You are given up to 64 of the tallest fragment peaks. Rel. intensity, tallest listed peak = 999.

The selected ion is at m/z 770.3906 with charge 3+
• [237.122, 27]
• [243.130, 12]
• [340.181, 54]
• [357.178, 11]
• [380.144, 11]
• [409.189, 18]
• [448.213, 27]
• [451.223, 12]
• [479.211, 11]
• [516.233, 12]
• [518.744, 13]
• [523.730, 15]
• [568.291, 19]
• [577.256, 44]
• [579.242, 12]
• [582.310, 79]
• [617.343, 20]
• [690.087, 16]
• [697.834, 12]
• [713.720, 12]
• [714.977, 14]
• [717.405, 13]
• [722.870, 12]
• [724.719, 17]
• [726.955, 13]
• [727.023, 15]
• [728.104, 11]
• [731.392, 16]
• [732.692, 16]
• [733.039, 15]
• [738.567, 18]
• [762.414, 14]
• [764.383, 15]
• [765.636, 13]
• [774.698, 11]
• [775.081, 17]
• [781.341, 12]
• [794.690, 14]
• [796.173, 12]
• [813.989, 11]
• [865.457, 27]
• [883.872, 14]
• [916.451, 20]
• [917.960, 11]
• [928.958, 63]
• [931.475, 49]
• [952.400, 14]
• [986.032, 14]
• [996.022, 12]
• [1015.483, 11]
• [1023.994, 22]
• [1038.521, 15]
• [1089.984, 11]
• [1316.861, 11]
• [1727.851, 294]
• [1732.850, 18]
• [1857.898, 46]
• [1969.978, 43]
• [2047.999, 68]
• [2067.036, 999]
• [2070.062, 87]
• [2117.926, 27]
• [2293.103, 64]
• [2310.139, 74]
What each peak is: 243.130 (b2), 340.181 (b3), 357.178 (int EQV), 448.213 (y4), 577.256 (y5), 582.310 (b5), 722.870 (y12++), 732.692 (y19+++), 764.383 (precursor-H2O+++), 928.958 (y16++), 931.475 (b16++), 1727.851 (y15), 1969.978 (y17), 2067.036 (y18)
Proposed peptide: LEPLEPGEREQVELLEESGR [0.90]
PTMs: none
Molecular formula: C98H161N27O37
Calculated monoisotopic mass: 2308.1547 Da
Precursor error: -2.0 ppm
Cleavages seen: 8 of 19
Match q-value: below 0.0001
From protein: histidine kinase (CCNA_00760, A0A0H3C5H6)
Position in protein: 228-247
Species: Caulobacter vibrioides
Order taken from the database: P6-E8, R9-L15, E17-R20

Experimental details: Sample origin: Caulobacter vibrioides NA1000. The sample: strain: NA1000; material: whole cells. Digest: trypsin. Measured on timsTOF Pro.